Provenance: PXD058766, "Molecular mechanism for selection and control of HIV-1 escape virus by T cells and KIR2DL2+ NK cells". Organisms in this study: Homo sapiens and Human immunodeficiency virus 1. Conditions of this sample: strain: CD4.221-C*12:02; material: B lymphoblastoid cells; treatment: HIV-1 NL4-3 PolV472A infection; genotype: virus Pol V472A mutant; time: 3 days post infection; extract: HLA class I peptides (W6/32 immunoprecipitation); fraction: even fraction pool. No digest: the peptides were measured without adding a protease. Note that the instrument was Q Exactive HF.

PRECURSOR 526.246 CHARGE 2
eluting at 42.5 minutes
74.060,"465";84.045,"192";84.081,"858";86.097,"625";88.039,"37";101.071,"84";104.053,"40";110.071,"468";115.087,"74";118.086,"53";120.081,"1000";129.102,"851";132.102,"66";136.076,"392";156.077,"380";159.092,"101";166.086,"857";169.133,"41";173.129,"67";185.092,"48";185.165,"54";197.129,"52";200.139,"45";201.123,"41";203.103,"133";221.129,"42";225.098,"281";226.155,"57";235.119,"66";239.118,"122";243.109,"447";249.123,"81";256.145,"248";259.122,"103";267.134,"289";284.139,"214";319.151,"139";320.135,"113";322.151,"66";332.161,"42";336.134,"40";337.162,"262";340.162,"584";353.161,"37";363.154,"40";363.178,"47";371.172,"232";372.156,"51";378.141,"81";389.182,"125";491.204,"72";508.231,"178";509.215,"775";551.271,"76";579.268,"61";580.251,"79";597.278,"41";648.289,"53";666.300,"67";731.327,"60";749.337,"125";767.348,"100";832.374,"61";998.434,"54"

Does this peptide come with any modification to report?
No modification to report.

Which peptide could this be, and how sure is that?
QAHPYSTTF
Match confidence: almost certain
Other candidates: nothing close

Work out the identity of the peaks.
ion	m/z
y1	166.086
y2	267.134
b3	337.162
b5	597.278
y2-18	249.123
b3-18	319.151
b3-17	320.135
b5-18	579.268
b5-17	580.251
b6-18	666.300
b7-18	767.348
a1	101.071
imm. T	74.060
imm. Q-17	84.045
imm. H	110.071
imm. F	120.081
imm. Y	136.076

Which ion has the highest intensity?
Ion imm. F is the peak at m/z 120.081: the immonium ion of phenylalanine.

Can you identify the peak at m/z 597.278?
Assignment for m/z 597.278: b5, i.e. the first 5 residues (QAHPY), charge 1+.

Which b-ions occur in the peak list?
b3 and b5.